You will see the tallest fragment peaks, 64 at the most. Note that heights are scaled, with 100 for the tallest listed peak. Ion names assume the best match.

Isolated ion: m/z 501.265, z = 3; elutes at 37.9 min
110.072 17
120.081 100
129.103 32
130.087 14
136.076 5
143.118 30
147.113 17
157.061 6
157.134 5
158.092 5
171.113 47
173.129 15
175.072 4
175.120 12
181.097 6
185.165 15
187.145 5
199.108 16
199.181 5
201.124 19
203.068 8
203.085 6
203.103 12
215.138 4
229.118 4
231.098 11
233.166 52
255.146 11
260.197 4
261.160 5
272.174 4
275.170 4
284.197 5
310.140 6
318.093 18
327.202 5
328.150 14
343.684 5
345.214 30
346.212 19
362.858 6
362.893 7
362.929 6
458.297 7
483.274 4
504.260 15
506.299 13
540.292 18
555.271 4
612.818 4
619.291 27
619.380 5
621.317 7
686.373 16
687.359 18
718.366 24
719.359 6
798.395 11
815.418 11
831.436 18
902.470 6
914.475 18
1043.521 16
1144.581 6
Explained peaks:
y1 147.113
y3 275.170
y4 346.212
y5 483.274
y6 540.292
y9 914.475
y10 1043.521
y11 1144.581
y12^2 621.317
b2 261.160
b6 687.359
b7 815.418
y1-H2O 129.103
y1-NH3 130.087
y2-NH3 201.124
b7-NH3 798.395
a2 233.166
internal PT-CO 171.113
internal PT-H2O 181.097
internal PT 199.108
internal TE-CO 203.103
internal EV 229.118
internal TE 231.098
internal PTE-H2O 310.140
internal PTE 328.150
imm(H) 110.072
imm(F) 120.081
Leading candidate: IFPTEVQFGHAGAK - 90%
Modified residues: none; Calculated mass: 1500.7725 Da; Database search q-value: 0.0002; Species: Dictyostelium discoideum

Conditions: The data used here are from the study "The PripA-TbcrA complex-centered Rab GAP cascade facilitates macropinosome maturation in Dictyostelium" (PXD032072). The sample originates from Dictyostelium discoideum. For digestion, trypsin was used. Which instrument and fragmentation? Q Exactive and HCD.